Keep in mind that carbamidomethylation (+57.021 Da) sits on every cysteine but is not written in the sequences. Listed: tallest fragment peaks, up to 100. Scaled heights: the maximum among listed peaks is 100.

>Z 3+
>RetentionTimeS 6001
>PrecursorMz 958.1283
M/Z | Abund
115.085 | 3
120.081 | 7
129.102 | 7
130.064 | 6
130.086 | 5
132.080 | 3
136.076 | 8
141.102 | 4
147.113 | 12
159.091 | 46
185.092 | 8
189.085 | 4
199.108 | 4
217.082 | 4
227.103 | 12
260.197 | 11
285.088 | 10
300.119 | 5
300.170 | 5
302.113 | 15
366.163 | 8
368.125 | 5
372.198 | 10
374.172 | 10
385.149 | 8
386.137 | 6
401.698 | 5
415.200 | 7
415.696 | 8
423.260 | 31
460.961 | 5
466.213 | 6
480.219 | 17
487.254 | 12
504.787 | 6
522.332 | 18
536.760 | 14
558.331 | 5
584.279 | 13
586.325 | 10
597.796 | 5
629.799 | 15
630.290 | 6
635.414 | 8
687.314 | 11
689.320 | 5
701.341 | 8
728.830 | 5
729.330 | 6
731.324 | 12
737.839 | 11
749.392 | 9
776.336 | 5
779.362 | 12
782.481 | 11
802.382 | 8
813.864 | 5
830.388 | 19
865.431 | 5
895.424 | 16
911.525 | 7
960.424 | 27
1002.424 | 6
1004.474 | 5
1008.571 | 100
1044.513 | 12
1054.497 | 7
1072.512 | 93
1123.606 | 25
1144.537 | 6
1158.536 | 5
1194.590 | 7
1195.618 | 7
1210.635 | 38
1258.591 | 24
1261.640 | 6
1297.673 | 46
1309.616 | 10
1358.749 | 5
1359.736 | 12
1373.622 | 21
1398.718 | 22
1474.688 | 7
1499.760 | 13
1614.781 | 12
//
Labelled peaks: y8 (1008.571) | b9 (1072.512) | imm. W (159.091) | y11 (1297.673) | y10 (1210.635) | y3 (423.260) | y9 (1123.606) | b10 (1258.591) | y12 (1398.718) | b11 (1373.622) | b7 (830.388) | y4 (522.332) | b8²⁺ (480.219) | b8-CH4SO (895.424) | WD internal (302.113) | b10²⁺ (629.799) | b9²⁺ (536.760) | y13 (1499.760) | b5 (584.279) | b13-H2O²⁺ (779.362) | PE internal (227.103) | y1 (147.113) | b6 (731.324) | PEFL internal (487.254) | a9 (1044.513) | y14 (1614.781) | b12²⁺ (737.839) | y6 (782.481) | b11²⁺ (687.314) | y2 (260.197) | PEF internal (374.172) | b11-CH4SO (1309.616) | PEFLV internal (586.325) | b3 (372.198) | PEFLVY internal (749.392) | imm. Y (136.076) | b7²⁺ (415.696) | b6²⁺ (366.163) | y5 (635.414) | b10-CH4SO (1194.590) | IWD internal (415.200) | b9-H2O (1054.497) | y7 (911.525) | imm. F (120.081) | y1-H2O (129.102) | y8²⁺ (504.787) | b12-NH3²⁺ (729.330) | SDP internal (300.119) | b12-H2O²⁺ (728.830) | y1-NH3 (130.086) | IW internal (300.170) | PE-CO internal (199.108) | TS internal (189.085) | DT internal (217.082)
Best hit: TNRPDM(ox)VEIWDTTSSDPEFLVYLK [firm]
Modifications: oxidation on M6
Chemical formula: C128H194N30O43S
Precursor error: -0.2 ppm
Explained intensity: 81%
Cleavages seen: 20 of 23
Protein match: PSP protein (TGME49_314740, S8G2M6)
Location: 271-294
Organism: Toxoplasma gondii
Neutral mass: 2871.363 Da

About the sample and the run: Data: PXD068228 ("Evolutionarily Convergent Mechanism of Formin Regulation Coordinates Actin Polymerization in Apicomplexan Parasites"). Sample organism: Toxoplasma gondii ME49. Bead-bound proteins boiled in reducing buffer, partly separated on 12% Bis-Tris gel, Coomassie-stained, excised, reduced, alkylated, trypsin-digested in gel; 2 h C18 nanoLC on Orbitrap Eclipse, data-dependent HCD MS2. Experimental condition: strain: ME49; extract: in-gel tryptic digest. The protease used was trypsin. Spectra were acquired on Orbitrap Eclipse.